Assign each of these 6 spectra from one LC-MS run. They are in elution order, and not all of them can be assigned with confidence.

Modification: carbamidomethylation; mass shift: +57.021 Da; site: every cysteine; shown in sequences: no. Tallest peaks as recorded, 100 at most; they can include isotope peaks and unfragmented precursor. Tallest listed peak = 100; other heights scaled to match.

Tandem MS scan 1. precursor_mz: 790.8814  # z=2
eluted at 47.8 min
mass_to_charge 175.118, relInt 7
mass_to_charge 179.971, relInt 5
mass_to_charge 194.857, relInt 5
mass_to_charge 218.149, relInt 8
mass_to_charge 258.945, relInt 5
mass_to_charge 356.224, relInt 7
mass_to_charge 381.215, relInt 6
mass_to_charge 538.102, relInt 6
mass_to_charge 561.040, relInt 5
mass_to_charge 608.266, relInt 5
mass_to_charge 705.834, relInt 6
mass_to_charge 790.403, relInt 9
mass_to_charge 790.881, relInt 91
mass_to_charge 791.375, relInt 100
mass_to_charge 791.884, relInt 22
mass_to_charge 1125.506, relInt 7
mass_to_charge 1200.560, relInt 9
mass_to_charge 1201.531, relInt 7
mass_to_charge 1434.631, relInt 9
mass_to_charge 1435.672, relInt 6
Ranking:
#1 LGGEVSGARDEEYAK [very likely, 85%]
#2 other [long shot, 15%]
Matched intensity: 42%
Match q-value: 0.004
Protein's organism: Aquifex aeolicus
Neutral mass: 1579.748 Da
Ion assignments:
790.88	precursor^2
1434.63	b14
1200.56	b12
218.15	y2
1125.51	y10
381.22	y3
705.83	y13^2

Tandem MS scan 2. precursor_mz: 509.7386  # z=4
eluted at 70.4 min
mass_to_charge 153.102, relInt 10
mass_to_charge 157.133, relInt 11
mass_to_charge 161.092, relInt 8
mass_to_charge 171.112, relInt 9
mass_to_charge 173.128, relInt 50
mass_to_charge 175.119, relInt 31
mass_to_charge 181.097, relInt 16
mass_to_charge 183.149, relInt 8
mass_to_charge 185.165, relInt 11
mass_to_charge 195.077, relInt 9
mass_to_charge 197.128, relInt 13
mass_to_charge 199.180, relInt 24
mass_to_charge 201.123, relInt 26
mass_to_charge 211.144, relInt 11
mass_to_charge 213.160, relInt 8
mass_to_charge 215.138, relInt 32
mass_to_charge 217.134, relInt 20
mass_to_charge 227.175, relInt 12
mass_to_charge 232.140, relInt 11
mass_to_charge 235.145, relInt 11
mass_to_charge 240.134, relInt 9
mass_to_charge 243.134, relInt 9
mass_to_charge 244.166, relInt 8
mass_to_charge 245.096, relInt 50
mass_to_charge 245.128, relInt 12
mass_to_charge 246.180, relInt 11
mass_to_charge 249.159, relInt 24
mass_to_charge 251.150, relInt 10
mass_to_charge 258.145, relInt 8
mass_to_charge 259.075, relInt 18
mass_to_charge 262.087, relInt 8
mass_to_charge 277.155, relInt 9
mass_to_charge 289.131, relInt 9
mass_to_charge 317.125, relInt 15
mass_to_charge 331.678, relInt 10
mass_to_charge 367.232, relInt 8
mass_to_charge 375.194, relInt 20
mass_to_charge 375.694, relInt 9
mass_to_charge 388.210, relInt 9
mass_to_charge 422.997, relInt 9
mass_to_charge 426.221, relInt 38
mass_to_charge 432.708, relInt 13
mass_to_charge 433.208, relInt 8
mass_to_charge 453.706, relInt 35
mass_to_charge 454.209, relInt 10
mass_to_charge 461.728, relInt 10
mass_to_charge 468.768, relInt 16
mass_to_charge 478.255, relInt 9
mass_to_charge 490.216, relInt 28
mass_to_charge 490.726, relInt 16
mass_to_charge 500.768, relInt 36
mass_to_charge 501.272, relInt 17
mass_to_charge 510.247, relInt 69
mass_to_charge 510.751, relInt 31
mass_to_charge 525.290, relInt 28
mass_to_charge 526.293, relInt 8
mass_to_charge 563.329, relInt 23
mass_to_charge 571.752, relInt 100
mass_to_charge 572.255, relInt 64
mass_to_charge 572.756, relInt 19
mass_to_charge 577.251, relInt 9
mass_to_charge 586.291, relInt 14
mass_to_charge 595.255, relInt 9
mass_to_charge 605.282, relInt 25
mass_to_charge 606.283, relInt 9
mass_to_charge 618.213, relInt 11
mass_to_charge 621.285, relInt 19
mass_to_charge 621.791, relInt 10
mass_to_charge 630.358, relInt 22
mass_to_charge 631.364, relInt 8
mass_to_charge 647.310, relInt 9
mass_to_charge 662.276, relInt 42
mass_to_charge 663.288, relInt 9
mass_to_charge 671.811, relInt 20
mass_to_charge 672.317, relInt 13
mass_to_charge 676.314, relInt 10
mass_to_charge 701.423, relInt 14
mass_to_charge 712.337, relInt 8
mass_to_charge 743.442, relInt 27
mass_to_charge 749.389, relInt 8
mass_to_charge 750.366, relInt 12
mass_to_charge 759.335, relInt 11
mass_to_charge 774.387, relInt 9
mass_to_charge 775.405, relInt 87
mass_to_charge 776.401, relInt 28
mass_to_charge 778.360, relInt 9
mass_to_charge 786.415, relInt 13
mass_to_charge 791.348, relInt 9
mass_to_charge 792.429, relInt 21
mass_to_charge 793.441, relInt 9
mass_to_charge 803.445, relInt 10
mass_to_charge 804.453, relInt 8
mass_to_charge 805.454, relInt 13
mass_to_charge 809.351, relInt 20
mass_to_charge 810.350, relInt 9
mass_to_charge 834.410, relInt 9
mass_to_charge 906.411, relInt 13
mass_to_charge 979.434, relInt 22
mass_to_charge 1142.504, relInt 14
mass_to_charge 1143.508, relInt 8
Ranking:
#1 IYTCGVTVYDDSHVGHGR [near certain, 99%]
Matched intensity: 32%
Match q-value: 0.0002
Protein's organism: Aquifex aeolicus
Neutral mass: 2034.925 Da
Ion assignments:
571.75	y10^2
572.26	y10^2 13C
426.22	y4
175.12	y1
525.29	y5
490.22	y9^2
249.16	a2
979.43	y9
375.19	y7^2
671.81	y12^2
572.76	y10^2 13C2
621.29	y11^2
1142.50	y10
432.71	y8^2
672.32	y12^2 13C
232.14	y2
676.31	b6-H2O
621.79	y11^2 13C
331.68	y6^2
240.13	int(GVT-H2O)
277.16	b2
375.69	y7^2 13C
595.26	b5
1143.51	y10 13C
433.21	y8^2 13C
526.29	y5 13C
258.15	int(GVT)
712.34	y13-H2O^2

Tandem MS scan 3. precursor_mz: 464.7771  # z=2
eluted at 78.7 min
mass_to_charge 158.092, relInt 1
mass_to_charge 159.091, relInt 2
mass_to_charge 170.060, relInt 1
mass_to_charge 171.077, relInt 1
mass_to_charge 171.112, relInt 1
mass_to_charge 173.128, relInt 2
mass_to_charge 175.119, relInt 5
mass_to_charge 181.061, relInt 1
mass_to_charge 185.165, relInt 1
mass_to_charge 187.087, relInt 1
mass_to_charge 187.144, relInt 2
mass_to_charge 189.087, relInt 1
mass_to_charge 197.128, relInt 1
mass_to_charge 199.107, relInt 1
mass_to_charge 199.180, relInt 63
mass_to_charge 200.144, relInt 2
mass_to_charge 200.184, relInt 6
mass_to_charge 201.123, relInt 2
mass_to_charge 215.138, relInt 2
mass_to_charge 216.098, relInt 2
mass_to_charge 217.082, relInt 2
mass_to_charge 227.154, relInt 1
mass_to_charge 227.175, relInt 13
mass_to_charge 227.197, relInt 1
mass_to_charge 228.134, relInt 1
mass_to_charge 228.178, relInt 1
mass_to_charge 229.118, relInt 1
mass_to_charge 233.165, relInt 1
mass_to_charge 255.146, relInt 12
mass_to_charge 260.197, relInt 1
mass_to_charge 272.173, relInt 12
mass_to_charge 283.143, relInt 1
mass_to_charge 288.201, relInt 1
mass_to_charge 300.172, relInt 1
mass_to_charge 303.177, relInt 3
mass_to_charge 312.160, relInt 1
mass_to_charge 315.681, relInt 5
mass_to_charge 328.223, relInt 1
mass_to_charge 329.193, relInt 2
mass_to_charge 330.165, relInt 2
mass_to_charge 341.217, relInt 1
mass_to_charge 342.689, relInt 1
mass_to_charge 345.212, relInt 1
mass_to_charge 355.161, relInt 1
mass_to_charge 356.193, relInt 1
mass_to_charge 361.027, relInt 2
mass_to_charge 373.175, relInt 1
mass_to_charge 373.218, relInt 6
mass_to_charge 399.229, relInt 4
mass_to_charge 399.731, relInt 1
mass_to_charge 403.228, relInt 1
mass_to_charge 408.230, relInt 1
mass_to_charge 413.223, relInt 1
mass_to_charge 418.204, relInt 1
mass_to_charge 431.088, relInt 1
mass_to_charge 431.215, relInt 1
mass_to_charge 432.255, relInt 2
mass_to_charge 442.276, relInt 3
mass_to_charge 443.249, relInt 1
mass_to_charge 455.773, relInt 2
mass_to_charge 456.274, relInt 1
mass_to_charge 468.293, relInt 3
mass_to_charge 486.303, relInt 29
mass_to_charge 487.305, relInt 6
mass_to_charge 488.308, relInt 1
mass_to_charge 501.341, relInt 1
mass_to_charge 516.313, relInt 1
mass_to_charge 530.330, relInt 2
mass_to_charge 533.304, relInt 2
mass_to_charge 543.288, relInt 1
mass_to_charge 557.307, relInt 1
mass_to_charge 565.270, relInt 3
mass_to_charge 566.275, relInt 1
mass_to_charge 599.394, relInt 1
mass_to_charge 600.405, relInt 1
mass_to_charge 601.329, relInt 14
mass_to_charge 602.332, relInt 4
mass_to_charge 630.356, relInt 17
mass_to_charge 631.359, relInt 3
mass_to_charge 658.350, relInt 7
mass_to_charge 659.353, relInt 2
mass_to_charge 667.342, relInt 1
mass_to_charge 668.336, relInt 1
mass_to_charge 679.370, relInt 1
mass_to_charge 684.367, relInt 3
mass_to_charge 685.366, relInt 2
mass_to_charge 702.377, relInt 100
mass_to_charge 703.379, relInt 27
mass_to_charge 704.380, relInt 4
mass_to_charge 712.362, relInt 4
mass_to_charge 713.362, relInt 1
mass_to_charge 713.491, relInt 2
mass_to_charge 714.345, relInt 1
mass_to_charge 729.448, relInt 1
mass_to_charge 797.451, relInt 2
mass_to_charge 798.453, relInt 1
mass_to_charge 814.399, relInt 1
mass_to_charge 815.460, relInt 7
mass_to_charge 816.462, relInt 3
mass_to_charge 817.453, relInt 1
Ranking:
#1 LITDLTPR [near certain, 99%]
Matched intensity: 78%
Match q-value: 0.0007
Protein's organism: Aquifex aeolicus
Neutral mass: 927.540 Da
Ion assignments:
702.38	y6
199.18	a2
486.30	y4
703.38	y6 13C
601.33	y5
227.18	b2
272.17	y2
255.15	y2-NH3
815.46	y7
487.31	y4 13C
373.22	y3
200.18	a2 13C
175.12	y1
602.33	y5 13C
704.38	y6 13C2
399.23	y7-H2O^2
684.37	y6-H2O
816.46	y7 13C
468.29	y4-H2O
217.08	int(TD)
215.14	int(IT)
330.17	int(ITD)
685.37	y6-H2O 13C
187.14	int(IT-CO)
797.45	y7-H2O
455.77	precursor-H2O^2
201.12	int(DL-CO)
228.18	b2 13C
399.73	y7-H2O^2 13C
197.13	int(IT-H2O)
199.11	int(TP)
356.19	y3-NH3
189.09	int(TD-CO)
328.22	b3
431.22	int(TDLT)
171.11	int(TP-CO)
229.12	int(DL)
456.27	precursor-H2O^2 13C
443.25	b4
342.69	y6-H2O^2
408.23	y7^2
488.31	y4 13C2
158.09	y1-NH3
798.45	y7-H2O 13C

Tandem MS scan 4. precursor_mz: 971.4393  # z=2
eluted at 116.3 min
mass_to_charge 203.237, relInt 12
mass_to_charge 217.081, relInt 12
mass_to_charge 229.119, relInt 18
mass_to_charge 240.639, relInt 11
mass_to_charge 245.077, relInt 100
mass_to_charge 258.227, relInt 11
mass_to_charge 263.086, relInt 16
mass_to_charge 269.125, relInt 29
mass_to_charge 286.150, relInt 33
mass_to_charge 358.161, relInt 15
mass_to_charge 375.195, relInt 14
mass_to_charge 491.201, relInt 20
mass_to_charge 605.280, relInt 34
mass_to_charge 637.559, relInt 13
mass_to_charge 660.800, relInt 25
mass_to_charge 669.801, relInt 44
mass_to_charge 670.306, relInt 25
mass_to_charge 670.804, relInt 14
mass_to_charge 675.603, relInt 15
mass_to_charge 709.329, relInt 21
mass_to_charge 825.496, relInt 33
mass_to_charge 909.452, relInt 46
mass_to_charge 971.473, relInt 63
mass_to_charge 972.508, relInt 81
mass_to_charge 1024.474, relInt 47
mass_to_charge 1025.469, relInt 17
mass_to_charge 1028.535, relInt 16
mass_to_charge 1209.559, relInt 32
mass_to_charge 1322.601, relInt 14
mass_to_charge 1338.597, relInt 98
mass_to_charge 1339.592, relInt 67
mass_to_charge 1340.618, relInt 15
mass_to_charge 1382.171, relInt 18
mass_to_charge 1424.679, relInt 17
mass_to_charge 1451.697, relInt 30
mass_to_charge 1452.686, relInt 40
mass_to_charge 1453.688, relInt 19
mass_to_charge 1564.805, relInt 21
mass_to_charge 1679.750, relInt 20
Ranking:
#1 ERPYYTVDGQEILDED [near certain, 99%]
Matched intensity: 62%
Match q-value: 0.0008
Protein's organism: Aquifex aeolicus
Neutral mass: 1940.864 Da
Ion assignments:
245.08	y2-H2O
1338.60	b11
1339.59	b11 13C
1024.47	b8
909.45	b7
669.80	b11^2
605.28	b10^2
286.15	b2
1209.56	b10
1451.70	b12
269.13	b2-NH3
660.80	b11-H2O^2
670.31	b11^2 13C
709.33	b5
491.20	y4
229.12	int(LD)
1025.47	b8 13C
263.09	y2
358.16	int(LDE)
670.80	b11^2 13C2

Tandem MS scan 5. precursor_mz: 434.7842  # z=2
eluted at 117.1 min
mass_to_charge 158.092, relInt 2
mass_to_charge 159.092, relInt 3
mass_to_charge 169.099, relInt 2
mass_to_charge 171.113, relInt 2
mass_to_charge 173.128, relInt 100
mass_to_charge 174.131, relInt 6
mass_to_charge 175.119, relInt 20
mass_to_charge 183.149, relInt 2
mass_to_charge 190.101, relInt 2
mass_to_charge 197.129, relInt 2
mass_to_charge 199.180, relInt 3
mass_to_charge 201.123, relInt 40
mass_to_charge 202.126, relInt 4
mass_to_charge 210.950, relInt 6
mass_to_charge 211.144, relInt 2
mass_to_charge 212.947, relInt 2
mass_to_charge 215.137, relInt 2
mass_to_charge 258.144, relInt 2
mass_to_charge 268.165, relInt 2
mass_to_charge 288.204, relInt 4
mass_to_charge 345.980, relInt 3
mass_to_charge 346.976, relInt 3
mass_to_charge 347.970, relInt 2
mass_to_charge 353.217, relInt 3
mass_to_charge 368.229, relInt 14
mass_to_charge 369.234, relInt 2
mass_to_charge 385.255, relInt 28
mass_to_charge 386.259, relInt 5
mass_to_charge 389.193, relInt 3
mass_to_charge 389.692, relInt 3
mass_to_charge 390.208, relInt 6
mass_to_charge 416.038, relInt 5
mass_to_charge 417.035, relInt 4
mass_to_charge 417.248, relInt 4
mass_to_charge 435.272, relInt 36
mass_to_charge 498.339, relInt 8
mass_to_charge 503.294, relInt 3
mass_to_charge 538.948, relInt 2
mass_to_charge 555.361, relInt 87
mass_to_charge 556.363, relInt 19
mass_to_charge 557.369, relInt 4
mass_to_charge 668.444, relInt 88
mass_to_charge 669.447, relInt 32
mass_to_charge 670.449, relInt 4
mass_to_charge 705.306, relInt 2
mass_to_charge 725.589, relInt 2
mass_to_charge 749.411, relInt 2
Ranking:
#1 SLLGLPIR [near certain, 99%]
Matched intensity: 82%
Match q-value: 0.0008
Protein's organism: Aquifex aeolicus
Neutral mass: 867.554 Da
Ion assignments:
173.13	a2
668.44	y6
555.36	y5
201.12	b2
669.45	y6 13C
385.26	y3
175.12	y1
556.36	y5 13C
368.23	y3-NH3
498.34	y4
174.13	a2 13C
386.26	y3 13C
288.20	y2
670.45	y6 13C2
557.37	y5 13C2
202.13	b2 13C
353.22	b4-H2O
171.11	int(LG)
211.14	int(LP)
158.09	y1-NH3
183.15	int(LP-CO)
369.23	y3-NH3 13C
268.17	int(GLP)

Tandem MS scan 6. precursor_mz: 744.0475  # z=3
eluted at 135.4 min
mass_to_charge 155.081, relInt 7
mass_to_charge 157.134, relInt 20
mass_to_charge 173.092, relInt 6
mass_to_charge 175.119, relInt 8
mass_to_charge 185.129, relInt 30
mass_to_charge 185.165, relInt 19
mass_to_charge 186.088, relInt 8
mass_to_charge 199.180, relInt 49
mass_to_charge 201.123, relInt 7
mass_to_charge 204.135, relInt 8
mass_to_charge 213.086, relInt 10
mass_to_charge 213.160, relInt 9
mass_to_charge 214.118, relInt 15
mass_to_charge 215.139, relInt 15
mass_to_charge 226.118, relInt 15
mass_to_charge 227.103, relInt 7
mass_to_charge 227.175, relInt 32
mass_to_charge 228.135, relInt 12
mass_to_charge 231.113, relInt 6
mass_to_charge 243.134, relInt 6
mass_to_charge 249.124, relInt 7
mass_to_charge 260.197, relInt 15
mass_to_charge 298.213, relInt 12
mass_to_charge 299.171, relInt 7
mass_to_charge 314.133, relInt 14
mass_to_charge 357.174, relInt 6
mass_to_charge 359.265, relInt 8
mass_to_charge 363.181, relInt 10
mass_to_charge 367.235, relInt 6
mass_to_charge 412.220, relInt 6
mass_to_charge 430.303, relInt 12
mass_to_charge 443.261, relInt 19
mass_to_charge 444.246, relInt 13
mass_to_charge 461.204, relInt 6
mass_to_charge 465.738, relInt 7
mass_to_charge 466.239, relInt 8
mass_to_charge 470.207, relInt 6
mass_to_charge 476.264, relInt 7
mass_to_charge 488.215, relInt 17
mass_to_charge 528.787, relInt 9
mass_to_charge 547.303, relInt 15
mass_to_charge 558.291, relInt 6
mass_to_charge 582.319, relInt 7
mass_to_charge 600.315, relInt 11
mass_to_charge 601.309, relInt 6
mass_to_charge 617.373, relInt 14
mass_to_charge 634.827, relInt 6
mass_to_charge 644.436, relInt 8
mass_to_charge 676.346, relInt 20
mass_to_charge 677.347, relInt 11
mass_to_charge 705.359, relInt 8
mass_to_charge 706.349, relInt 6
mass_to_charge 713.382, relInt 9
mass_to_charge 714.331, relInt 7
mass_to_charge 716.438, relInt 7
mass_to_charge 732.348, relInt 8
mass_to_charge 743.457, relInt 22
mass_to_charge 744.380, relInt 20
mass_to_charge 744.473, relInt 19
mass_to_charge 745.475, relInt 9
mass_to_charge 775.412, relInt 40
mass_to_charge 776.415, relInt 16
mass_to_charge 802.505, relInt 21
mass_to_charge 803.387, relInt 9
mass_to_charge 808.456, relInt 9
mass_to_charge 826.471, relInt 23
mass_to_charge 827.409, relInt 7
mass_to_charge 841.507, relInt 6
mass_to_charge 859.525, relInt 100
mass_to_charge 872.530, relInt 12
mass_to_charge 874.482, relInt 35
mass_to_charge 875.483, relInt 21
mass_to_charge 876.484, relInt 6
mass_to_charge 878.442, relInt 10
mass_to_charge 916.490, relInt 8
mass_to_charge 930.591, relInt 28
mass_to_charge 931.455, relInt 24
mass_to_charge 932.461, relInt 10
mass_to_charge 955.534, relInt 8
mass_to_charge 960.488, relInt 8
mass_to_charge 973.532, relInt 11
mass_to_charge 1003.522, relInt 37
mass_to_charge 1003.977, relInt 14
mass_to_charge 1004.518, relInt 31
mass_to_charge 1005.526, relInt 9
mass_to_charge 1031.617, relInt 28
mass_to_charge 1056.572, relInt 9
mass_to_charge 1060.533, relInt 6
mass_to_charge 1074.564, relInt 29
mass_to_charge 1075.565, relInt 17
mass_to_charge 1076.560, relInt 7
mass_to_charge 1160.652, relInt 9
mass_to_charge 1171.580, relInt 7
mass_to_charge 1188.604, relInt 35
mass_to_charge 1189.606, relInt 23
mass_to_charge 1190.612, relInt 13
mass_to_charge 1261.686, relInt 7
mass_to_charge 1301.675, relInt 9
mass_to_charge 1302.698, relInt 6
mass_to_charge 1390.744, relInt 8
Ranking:
#1 VLPGTTMPQLFNPQ[Deamidated]FDPQAK [likely, 70%]
#2 VLPGTTMPQLFN[Deamidated]PQFDPQAK [long shot, 10%]
#3 other [long shot, 20%]
Neutral mass: 2229.121 Da
Ion assignments for the first candidate:
931.46	y8
185.17	a2
443.26	y4
932.46	y8 13C
213.16	b2
466.24	y8^2
705.36	y6
201.12	y2-NH3
558.29	y5
367.24	b4

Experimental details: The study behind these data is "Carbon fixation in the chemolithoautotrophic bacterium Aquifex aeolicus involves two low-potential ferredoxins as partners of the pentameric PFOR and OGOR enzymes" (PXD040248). The analysed material came from Aquifex aeolicus. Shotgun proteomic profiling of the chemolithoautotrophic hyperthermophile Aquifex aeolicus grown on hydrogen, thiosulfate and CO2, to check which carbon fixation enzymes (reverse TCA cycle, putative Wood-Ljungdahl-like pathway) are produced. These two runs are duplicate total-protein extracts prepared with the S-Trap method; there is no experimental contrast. Sample details: strain: VF5; material: cells; medium: SME mineral medium with thiosulfate under H2/CO2; time: late exponential phase; extract: total protein extract (5% SDS), S-Trap digestion. The digesting enzyme was trypsin. Instrument: Q Exactive; fragmentation: HCD.